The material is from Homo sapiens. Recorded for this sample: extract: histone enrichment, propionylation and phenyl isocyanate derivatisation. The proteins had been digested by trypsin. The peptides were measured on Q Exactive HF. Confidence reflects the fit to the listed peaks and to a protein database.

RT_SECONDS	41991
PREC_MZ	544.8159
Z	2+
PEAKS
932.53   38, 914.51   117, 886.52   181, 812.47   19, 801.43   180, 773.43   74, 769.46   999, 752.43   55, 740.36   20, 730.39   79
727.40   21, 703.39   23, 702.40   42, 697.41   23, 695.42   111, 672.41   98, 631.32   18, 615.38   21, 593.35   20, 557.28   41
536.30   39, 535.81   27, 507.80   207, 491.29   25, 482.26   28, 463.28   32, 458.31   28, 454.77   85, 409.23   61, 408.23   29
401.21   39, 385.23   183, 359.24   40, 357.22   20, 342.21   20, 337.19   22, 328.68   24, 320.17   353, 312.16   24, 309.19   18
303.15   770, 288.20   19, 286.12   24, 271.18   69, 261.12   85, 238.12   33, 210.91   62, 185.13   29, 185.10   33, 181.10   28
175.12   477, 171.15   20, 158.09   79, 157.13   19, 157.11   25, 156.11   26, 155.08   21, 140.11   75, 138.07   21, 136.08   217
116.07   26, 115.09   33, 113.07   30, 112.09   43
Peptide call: RLM[+15.9949]K[+56.0262]EALR [90%]
Error: +0.0 ppm; Protein match: Zinc finger SWIM domain-containing protein 3 (ZSWIM3, Q96MP5); Species: Homo sapiens; Stretches of unproven order: L2-M3, K4-E5
Ion assignments: Imm-R-NH3 = 112.09; y1-H2O = 157.11; y1-NH3 = 158.09; y1 = 175.12; y2-NH3 = 271.18; y2 = 288.20; y3-NH3 = 342.21; y3 = 359.24; b6^2 = 401.21; precursor-H2O^2 = 535.81; precursor-NH3^2 = 536.30; y5 = 672.41; a5 = 702.40; b5 = 730.39; b6 = 801.43; a7 = 886.52; b7 = 914.51; y7 = 932.53